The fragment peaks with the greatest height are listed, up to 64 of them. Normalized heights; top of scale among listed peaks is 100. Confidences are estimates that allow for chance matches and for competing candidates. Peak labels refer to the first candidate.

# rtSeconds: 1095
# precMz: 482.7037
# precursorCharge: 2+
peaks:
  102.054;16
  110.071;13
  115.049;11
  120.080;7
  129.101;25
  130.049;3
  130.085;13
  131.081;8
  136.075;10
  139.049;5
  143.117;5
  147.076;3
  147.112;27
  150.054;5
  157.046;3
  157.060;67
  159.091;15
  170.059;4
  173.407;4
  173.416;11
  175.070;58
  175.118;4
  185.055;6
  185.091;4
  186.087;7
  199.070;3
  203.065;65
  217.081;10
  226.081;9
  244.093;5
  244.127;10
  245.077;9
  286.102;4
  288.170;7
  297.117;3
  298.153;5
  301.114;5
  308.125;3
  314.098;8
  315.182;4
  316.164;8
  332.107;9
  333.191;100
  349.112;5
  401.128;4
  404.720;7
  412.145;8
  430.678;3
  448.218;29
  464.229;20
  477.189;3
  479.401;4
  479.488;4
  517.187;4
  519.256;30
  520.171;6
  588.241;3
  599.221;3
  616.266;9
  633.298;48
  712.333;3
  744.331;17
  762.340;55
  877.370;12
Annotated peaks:
147.112	y1 +K
333.191	y2 +W
448.218	y3 +D
519.256	y4 +A
633.298	y5 +N
762.340	y6 +E
877.370	y7 +D
203.065	b2 +SD
332.107	b3 +E
517.187	b5 +NA
129.101	y1-H2O
130.085	y1-NH3
315.182	y2-H2O
316.164	y2-NH3
616.266	y5-NH3
744.331	y6-H2O
430.678	y7-NH3++
185.055	b2-H2O
314.098	b3-H2O
175.070	a2
186.087	int(NA)
217.081	int(DE-CO)
226.081	int(EN-H2O)
244.093	int(EN)
245.077	int(DE)
301.114	int(NAD)
102.054	imm(E)
159.091	imm(W)
Ranked matches:
1. SDENADWK | high, 99%
PTMs: none
Formula: C40H57N11O17
Theoretical neutral mass: 963.3934 Da
Bonds covered: 7 of 7
Protein: Follistatin-related protein 1 (FSTL1, Q12841)
Residues: 205-212
Taxon: Homo sapiens
Residues the ladder does not order: none

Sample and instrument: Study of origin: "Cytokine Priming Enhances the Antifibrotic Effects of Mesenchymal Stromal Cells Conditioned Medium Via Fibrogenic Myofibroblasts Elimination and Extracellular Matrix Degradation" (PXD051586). The biological source of the sample is Homo sapiens. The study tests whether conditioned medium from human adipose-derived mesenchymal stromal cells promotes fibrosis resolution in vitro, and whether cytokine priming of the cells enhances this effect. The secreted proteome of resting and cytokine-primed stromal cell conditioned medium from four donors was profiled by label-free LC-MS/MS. Conditions of this sample: strain: adipose-derived mesenchymal stromal cells; material: conditioned medium; treatment: none (resting); extract: proteins retained on 3 kDa filter. Digestion protease: trypsin. The mass spectrometer used for acquisition was Orbitrap Fusion.